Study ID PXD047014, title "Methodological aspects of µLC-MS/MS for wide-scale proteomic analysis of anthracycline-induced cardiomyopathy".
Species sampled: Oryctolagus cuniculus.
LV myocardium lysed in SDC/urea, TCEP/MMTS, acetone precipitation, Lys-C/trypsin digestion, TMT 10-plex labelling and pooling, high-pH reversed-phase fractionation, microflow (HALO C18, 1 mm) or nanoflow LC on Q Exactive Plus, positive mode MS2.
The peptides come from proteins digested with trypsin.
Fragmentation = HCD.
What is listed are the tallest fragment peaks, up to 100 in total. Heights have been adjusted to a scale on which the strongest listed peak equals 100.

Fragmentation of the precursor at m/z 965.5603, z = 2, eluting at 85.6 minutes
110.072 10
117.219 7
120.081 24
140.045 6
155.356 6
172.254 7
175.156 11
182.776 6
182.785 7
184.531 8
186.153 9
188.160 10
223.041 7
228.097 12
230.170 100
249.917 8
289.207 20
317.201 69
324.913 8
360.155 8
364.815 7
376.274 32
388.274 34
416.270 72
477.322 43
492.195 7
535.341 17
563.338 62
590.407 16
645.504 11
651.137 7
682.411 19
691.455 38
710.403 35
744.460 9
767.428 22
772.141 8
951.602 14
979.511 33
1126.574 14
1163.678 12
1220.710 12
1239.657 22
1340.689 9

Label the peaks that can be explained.
376.274: y1 +K[TMT6plex]
477.322: y2 +T
590.407: y3 +I
691.455: y4 +T
951.602: y6 +FI
1163.678: y8 +PD
1220.710: y9 +G
317.201: b1 +[TMT6plex]-S
416.270: b2 +V
563.338: b3 +F
710.403: b4 +F
767.428: b5 +G
979.511: b7 +PD
1126.574: b8 +F
1239.657: b9 +I
1340.689: b10 +T
289.207: a1
388.274: a2
535.341: a3
682.411: a4
360.155: internal-PDF
120.081: immonium F
230.170: whole tag

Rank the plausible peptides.
[TMT6plex]-SVFFGPDFITITK[TMT6plex]
How sure: confident